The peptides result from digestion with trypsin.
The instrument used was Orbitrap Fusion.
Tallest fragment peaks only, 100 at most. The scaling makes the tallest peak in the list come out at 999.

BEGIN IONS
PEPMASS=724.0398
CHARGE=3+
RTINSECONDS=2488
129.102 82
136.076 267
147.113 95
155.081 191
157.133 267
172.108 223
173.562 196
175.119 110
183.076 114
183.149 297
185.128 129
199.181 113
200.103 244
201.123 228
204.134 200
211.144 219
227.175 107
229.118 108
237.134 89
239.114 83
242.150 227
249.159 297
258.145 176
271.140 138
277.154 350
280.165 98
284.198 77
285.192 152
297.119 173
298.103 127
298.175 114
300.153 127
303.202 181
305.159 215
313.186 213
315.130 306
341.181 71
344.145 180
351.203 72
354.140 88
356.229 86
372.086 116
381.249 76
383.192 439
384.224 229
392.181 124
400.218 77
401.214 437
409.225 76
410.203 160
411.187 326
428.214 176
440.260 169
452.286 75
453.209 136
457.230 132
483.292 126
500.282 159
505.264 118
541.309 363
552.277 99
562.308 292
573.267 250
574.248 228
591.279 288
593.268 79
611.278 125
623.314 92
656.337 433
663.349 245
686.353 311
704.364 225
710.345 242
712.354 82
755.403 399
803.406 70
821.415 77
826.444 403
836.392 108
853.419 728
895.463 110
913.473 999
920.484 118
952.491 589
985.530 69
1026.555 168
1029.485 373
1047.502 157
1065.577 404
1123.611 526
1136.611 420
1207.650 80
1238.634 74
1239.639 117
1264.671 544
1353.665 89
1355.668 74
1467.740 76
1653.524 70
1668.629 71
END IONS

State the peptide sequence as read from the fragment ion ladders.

The 3+ precursor at m/z 724.0398 corresponds to a neutral mass of 2169.098 Da.

y ions in order from the C-terminus, measured from water plus a proton (19.018):
y1 147.113: +128.095 = K
y2 204.134: +57.021 = G
y3 303.202: +99.068 = V
y4 440.260: +137.058 = H
y5 541.309: +101.049 = T
y6 656.337: +115.028 = D
y7 755.403: +99.066 = V
y8 826.444: +71.041 = A
y9 913.473: +87.029 = S
y10 1026.555: +113.082 = L/I
y11 1123.611: +97.056 = P
y12 1238.634: +115.023 = D
y13 1353.665: +115.031 = D
MH+ exceeds the last y ion by 816.44, corresponding to residues not identified by this step

b ladder (N-terminus first), start = proton (1.007):
b2 200.103: +199.096 = a gap that may be A + Q (this step gives no order)
b3 315.130: +115.027 = D
b4 428.214: +113.084 = L/I
b5 591.279: +163.065 = Y
b6 704.364: +113.085 = L/I
b ion 1047.502: +343.138 = residues not identified by this step

b 704.364 plus y 1353.665 differs from the neutral mass plus two protons by 113.08 = L/I

The steps fix [gap 199.096]DLYLLDDPLSAVDTHVGK, where a mass stands for residues that they leave open. Leu and Ile weigh the same, so both are written L.

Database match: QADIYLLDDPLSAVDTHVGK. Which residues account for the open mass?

- QA: calculated 199.096, observed 199.096
The whole peptide comes to 2169.095 Da, against 2169.098 measured.

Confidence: very strong, 99%
Marked peaks:
147.113 → y1+
204.134 → y2+
303.202 → y3+
440.260 → y4+
541.309 → y5+
656.337 → y6+
755.403 → y7+
826.444 → y8+
913.473 → y9+
1026.555 → y10+
1123.611 → y11+
562.308 → y11++
1238.634 → y12+
1353.665 → y13+
200.103 → b2+
315.130 → b3+
428.214 → b4+
591.279 → b5+
704.364 → b6+
1047.502 → b9+
129.102 → y1-H2O+
285.192 → y3-H2O+
895.463 → y9-H2O+
505.264 → y10-NH3++
183.076 → b2-NH3+
297.119 → b3-H2O+
298.103 → b3-NH3+
410.203 → b4-H2O+
411.187 → b4-NH3+
573.267 → b5-H2O+
574.248 → b5-NH3+
686.353 → b6-H2O+
1029.485 → b9-H2O+
172.108 → a2+
400.218 → a4+
183.149 → int PL-CO
199.181 → int LL-CO
201.123 → int LS
211.144 → int PL
227.175 → int LL
229.118 → int DI
237.134 → int HV
239.114 → int TH
249.159 → int IY-CO
258.145 → int SAV
277.154 → int IY
280.165 → int PLS-H2O
298.175 → int PLS
300.153 → int ADI
344.145 → int LDD
354.140 → int DTH
392.181 → int DIY
453.209 → int VDTH
457.230 → int LLDD
136.076 → immonium Y